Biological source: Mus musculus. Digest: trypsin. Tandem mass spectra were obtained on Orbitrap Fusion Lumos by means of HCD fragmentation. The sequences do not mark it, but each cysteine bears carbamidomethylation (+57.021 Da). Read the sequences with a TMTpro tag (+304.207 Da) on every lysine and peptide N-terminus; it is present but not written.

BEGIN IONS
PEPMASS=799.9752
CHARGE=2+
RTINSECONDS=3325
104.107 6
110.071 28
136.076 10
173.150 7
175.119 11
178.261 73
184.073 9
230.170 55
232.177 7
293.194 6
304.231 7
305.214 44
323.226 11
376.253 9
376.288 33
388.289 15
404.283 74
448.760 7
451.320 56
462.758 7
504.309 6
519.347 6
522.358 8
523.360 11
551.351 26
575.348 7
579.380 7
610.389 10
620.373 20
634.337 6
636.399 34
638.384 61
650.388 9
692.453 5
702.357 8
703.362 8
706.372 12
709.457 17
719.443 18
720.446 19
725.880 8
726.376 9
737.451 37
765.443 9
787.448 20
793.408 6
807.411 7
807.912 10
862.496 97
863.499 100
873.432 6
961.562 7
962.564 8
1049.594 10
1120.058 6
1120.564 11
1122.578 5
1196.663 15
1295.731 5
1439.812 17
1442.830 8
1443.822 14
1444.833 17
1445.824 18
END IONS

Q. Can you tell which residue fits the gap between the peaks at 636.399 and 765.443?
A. Peak-to-peak difference 129.044; matches glutamate (E), residue mass 129.043.

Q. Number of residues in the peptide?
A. The peptide has 9 residues.

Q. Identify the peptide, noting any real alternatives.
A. VFSVPEGQK
Confidence in the match: firm, 99%

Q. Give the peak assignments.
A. 305.214 (whole tag) | 376.288 (a1) | 404.283 (b1) | 451.320 (y1) | 523.360 (a2) | 551.351 (b2) | 579.380 (y2) | 610.389 (a3) | 620.373 (b3-H2O) | 636.399 (y3) | 638.384 (b3) | 709.457 (a4) | 719.443 (b4-H2O) | 737.451 (b4) | 765.443 (y4) | 862.496 (y5) | 863.499 (y5 M+1) | 961.562 (y6)

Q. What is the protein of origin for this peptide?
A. WD repeat domain phosphoinositide-interacting protein 1 (Wipi1, Q8R3E3), residues 213 to 221.

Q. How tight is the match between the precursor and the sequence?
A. Against the calculated m/z of 799.9735, the error is +2.1 ppm.